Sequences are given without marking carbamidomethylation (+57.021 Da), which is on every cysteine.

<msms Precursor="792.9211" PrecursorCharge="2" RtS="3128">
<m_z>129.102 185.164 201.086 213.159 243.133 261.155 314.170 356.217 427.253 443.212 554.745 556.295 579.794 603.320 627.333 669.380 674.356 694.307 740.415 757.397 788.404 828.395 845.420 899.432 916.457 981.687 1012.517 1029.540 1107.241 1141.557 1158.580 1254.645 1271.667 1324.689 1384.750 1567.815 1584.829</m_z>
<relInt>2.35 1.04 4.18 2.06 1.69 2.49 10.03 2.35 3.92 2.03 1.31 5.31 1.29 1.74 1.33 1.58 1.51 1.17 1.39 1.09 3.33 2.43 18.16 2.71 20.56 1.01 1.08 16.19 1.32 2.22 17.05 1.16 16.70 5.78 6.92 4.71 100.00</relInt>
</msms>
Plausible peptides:
  AEILELAGNAARDNK: 99%
PTMs: none | Formula: C66H113N21O24 | Matched intensity: 95% | Bonds covered: 11 of 14 | Precursor neutral mass: 1583.828 Da | Residues the ladder does not order: A11-D13, N14-K15
Peak annotations: 129.10 y1-H2O, 201.09 b2, 243.13 EI internal, 261.16 y2, 314.17 b3, 356.22 EIL internal, 427.25 b4, 556.30 b5, 579.79 y11(2+), 603.32 y5, 627.33 y12-H2O(2+), 669.38 b6, 674.36 y6, 740.42 b7, 757.40 y14(2+), 788.40 y7, 828.40 y8-NH3, 845.42 y8, 899.43 y9-NH3, 916.46 y9, 1012.52 y10-NH3, 1029.54 y10, 1141.56 y11-NH3, 1158.58 y11, 1254.65 y12-NH3, 1271.67 y12, 1324.69 b13, 1384.75 y13, 1584.83 precursor

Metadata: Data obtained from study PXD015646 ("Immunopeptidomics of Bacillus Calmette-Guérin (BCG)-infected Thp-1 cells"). Was there a digestion step? No, the peptides were measured without protease treatment. Instrument of acquisition: Orbitrap Fusion Lumos.